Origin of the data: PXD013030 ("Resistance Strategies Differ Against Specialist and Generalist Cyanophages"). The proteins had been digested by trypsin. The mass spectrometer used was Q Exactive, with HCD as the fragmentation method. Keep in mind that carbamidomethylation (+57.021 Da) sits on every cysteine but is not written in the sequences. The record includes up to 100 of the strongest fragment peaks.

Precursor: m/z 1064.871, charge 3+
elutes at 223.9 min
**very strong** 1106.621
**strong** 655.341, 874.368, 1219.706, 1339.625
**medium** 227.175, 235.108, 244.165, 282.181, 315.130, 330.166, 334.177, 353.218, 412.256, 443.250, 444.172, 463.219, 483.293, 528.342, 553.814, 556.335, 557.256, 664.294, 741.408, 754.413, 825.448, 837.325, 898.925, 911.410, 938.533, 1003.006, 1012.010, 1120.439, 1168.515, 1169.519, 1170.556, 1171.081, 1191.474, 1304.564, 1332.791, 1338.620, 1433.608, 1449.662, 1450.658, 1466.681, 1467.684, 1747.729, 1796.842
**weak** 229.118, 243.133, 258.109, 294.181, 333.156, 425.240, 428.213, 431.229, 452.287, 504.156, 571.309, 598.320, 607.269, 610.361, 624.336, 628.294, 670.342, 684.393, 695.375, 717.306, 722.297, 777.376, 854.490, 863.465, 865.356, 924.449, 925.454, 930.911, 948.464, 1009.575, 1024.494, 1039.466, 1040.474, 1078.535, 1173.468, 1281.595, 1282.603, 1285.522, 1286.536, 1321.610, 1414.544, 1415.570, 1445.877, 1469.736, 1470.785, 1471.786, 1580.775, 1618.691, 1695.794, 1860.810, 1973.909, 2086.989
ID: AYVEGSDDPDAALEGQELLLPALAVGDAPAPK
Match confidence: firm
Other contenders: none
Theoretical neutral mass: 3191.5874 Da
Bonds covered: 24 of 31
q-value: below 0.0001
Annotation: 227.175 (internal-LL); 229.118 (internal-VE); 235.108 (b2); 243.133 (internal-LE); 244.165 (y2); 258.109 (internal-QE); 282.181 (internal-LPA); 315.130 (internal-EGQ); 334.177 (b3); 353.218 (internal-PALA); 412.256 (y4); 428.213 (internal-LEGQ); 444.172 (internal-EGQE); 452.287 (internal-PALAV); 463.219 (b4); 483.293 (y5); 553.814 (y12²⁺); 598.320 (y6); 607.269 (b6); 610.361 (y13²⁺); 655.341 (y7); 722.297 (b7); 754.413 (y8); 825.448 (y9); 837.325 (b8); 938.533 (y10); 1009.575 (y11); 1106.621 (y12); 1120.439 (b11); 1173.468 (b12-H2O); 1191.474 (b12); 1219.706 (y13); 1304.564 (b13); 1332.791 (y14); 1433.608 (b14); 1445.877 (y15); 1618.691 (b16); 1747.729 (b17); 1860.810 (b18); 1973.909 (b19); 2086.989 (b20)